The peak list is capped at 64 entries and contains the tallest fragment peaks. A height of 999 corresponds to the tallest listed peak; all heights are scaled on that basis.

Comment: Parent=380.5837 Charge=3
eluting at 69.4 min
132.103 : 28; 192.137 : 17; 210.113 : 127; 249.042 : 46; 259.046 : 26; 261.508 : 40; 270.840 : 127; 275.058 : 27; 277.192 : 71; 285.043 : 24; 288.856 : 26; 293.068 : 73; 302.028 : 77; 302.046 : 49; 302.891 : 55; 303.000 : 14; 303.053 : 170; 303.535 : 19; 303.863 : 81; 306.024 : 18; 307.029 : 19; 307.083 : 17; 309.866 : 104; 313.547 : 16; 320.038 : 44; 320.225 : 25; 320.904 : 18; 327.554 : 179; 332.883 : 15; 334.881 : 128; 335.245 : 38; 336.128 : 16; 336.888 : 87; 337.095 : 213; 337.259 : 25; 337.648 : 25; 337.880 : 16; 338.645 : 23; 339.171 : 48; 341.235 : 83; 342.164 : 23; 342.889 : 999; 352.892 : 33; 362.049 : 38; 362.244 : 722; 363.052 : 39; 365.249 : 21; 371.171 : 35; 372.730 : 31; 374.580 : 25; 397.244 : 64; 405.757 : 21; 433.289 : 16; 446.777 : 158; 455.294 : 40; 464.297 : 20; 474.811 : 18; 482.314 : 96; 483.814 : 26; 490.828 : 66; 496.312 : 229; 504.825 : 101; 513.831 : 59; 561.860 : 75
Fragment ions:
- 132.103: y1
- 341.235: b5++
- 405.757: b6++
- 455.294: b7++
- 504.825: b8++
- 397.244: b6-NH3++
- 446.777: b7-NH3++
- 496.312: b8-NH3++
- 374.580: p-H2O+++
Sequence: VRRLREVVL (0.90)
Mods: none
Molecular formula: C50H94N18O12
Monoisotopic mass: 1138.7299 Da
Error: -0.5 ppm
Source protein: Tripartite motif-containing protein 6 (TRIM6, Q9C030)
Taxon: Homo sapiens
Observed mass: 1138.729 Da
Order not shown by the fragments: V1-R5

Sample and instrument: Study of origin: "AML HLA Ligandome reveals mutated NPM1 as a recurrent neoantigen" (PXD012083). Sample source (organism): Homo sapiens. Sample details: material: peripheral blood mononuclear cells; clinical group: acute myeloid leukemia; extract: HLA-bound peptides (immunoprecipitation). Which protease was used? None; the peptides were measured undigested. The spectra were recorded with CID fragmentation.